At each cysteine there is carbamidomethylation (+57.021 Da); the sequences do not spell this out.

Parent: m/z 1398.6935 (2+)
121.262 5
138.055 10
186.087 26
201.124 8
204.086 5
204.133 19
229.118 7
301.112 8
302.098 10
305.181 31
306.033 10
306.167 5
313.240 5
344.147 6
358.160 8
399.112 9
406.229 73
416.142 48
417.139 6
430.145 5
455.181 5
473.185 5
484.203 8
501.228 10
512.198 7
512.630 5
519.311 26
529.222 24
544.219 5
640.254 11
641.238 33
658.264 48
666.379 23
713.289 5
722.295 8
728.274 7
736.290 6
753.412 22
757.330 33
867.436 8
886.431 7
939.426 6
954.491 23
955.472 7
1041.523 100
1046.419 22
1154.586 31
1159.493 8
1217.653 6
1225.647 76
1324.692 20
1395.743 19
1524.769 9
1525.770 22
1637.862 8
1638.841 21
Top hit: NADDLEVSSDIIEAVAISSNSFITTGK
Match probability: 0.99
Modified residues: none | Molecular formula: C119H194N30O47 | Theoretical neutral mass: 2795.3713 Da | Precursor error: +0.4 ppm | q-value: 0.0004 | Organism: Homo sapiens | Measured neutral mass: 2795.372 Da | Residues whose order the peaks leave open: N1-A2, S8-D10, S19-N20, G26-K27
Fragment annotation: 186.087 b2; 201.124 int IS; 204.133 y2; 229.118 int DL; 301.112 b3; 302.098 int ADD; 305.181 y3; 358.160 int DLE; 399.112 b4-NH3; 406.229 y4; 416.142 b4; 473.185 int DDLE; 501.228 a5; 512.198 b5-NH3; 519.311 y5; 529.222 b5; 640.254 b6-H2O; 641.238 b6-NH3; 658.264 b6; 666.379 y6; 753.412 y7; 757.330 b7; 954.491 y9; 1041.523 y10; 1046.419 b10; 1154.586 y11; 1159.493 b11; 1225.647 y12; 1324.692 y13; 1395.743 y14; 1524.769 y15; 1637.862 y16

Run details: The biological source of the sample is Homo sapiens. Recorded for this sample: run type: fraction series; material: kidney cortex biopsy, pooled; fraction: gel slice 01. The digest was prepared with trypsin. The data come from Q Exactive HF.